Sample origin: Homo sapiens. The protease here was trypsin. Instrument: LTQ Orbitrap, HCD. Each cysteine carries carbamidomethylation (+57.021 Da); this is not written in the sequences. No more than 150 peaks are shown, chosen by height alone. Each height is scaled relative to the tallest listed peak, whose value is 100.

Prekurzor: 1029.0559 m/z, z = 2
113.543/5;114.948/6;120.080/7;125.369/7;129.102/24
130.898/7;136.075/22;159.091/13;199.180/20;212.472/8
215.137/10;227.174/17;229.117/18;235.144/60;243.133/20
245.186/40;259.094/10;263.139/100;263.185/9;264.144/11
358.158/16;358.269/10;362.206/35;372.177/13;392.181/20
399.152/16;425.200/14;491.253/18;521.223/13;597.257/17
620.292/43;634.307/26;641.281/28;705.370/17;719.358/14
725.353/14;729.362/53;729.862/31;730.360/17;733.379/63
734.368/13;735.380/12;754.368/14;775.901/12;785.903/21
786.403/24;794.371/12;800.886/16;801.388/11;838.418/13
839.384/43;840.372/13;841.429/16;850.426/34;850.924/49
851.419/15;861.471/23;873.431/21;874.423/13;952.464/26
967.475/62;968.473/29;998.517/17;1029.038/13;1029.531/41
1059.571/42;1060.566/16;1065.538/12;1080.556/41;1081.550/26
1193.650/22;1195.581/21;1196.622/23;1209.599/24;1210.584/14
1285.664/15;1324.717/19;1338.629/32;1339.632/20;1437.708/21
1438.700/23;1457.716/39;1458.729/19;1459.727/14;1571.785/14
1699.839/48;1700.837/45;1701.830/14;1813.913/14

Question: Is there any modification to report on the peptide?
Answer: No modifications to list.

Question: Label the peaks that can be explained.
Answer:
m/z 245.186: y2
m/z 358.269: y3
m/z 263.139: b2
m/z 362.206: b3
m/z 491.253: b4
m/z 620.292: b5
m/z 733.379: b6
m/z 861.471: b7
m/z 1059.571: b9
m/z 1285.664: b11
m/z 1457.716: b13
m/z 729.362: b13^2
m/z 785.903: b14^2
m/z 1699.839: b15
m/z 850.426: b15^2
m/z 227.174: y2-H2O
m/z 235.144: a2
m/z 215.137: int EL-CO
m/z 229.117: int VE
m/z 243.133: int EL
m/z 259.094: int EE
m/z 358.158: int VEE
m/z 372.177: int EEL
m/z 392.181: int YVE
m/z 399.152: int PEGD
m/z 425.200: int PTPE
m/z 521.223: int YVEE
m/z 641.281: int PEGDLE
m/z 136.075: immonium Y
m/z 264.144: b2 iso1
m/z 729.862: b13^2 iso1
m/z 730.360: b13^2 iso2
m/z 786.403: b14^2 iso1
m/z 850.924: b15^2 iso1
m/z 851.419: b15^2 iso2
m/z 1060.566: b9 iso1
m/z 1458.729: b13 iso1
m/z 1459.727: b13 iso2
m/z 1700.837: b15 iso1
m/z 1701.830: b15 iso2

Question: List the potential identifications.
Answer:
1. VYVEELKPTPEGDLEILL | 0.99